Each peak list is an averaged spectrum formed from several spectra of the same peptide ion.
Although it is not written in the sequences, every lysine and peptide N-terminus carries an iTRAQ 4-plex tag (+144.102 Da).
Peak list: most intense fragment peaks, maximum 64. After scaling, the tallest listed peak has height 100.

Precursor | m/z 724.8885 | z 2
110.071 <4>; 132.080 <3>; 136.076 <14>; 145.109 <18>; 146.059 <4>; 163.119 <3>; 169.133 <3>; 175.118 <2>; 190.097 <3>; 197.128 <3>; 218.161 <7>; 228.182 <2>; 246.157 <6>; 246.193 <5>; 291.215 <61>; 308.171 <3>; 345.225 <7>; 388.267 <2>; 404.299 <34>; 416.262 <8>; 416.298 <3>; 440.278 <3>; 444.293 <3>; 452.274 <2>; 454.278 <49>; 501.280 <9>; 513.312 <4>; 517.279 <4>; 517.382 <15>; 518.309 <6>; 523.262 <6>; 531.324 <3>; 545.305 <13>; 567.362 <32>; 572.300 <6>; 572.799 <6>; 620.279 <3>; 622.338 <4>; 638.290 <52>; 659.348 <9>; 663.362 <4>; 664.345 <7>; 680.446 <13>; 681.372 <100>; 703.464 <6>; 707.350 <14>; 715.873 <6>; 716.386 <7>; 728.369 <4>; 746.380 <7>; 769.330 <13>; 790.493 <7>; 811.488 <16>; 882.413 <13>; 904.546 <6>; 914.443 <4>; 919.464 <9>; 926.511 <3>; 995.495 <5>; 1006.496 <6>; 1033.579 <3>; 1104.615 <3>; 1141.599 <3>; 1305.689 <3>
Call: YTNDMLLYK (99%)
Chemical formula: C61[13C]6H105N13[15N]2O18S
Theoretical neutral mass: 1447.7625 Da
Explained intensity: 44%
Bonds covered: 7 of 8
Annotation: Y immonium 136.076, cleaved tag 145.109, y1 291.215, b1 308.171, y2 454.278, b3 523.262, y3 567.362, b4-H2O 620.279, b4 638.290, y4 680.446, b5 769.330, y5 811.488, b6 882.413, y6 926.511, b7 995.495, y8 1141.599

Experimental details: Species of origin: Plasmodium falciparum. The technique used to fragment the peptides was HCD.